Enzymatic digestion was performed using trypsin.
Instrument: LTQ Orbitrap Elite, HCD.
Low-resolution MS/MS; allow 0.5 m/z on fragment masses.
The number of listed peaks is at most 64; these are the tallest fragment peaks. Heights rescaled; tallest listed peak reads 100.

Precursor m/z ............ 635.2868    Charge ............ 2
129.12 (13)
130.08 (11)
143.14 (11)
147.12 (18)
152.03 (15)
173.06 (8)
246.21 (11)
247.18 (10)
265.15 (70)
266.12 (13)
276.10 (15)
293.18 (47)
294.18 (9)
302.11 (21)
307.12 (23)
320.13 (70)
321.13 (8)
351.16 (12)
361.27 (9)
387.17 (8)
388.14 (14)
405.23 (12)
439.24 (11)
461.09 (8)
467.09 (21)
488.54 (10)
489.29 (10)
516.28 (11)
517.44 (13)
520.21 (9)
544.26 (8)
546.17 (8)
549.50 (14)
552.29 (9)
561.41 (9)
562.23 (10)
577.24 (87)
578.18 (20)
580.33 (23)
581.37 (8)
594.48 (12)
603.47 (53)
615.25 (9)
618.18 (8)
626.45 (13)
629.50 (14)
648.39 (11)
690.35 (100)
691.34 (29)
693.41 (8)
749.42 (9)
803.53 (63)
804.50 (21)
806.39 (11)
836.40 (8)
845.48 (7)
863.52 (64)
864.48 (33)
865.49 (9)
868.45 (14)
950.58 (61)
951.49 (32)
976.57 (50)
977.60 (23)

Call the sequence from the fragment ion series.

The precursor ion at m/z 635.2868 carries charge 2+, so its neutral mass is 1268.559 Da.

y ions: C-terminus first, starting mass water plus a proton (19.018):
y1 147.12: +128.10 = K/Q
y2 276.10: +128.98 = E
y3 405.23: +129.13 = E
y4 520.21: +114.98 = D
y5 577.24: +57.03 = G
y6 690.35: +113.11 = L/I
y7 803.53: +113.18 = L/I
y8 950.58: +147.05 = F
Going from the last y ion to the whole peptide (MH+): 318.99 = a gap that may be R + Y (this step gives no order)

Start at 1.007 (a proton) and follow the b series from the N-terminus:
b2 173.06: +172.05 = a gap that may be A + T, or D + G (this step gives no order)
b3 320.13: +147.07 = maybe F, or M(+15.99)
b4 467.09: +146.96 = F
b5 580.33: +113.24 = L/I
b6 693.41: +113.08 = L/I

Sequence with mass gaps: [gap 172.05][gap 147.07]FLLGDEE(K/Q). Each L may be isoleucine.

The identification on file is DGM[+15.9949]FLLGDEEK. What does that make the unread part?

The gap of 172.05 is DG, calculated 172.048.
The gap of 147.07 is M[+15.9949], calculated 147.035.
Calculated mass 1268.559 Da; observed 1268.559 Da.

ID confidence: firm
Annotation: y1+ (147.12) | y2+ (276.10) | y3+ (405.23) | y4+ (520.21) | y5+ (577.24) | y6+ (690.35) | y7+ (803.53) | y8+ (950.58) | y9++ (549.50) | b2+ (173.06) | b3+ (320.13) | b4+ (467.09) | b5+ (580.33) | b6+ (693.41) | y1-H2O+ (129.12) | y3-H2O+ (387.17) | y3-NH3+ (388.14) | b3-H2O+ (302.11) | b5-H2O+ (562.23) | a4+ (439.24) | precursor-H2O++ (626.45) | y5+ iso1 (578.18) | b5+ iso1 (581.37) | y6+ iso1 (691.34) | y7+ iso1 (804.50) | y8+ iso1 (951.49)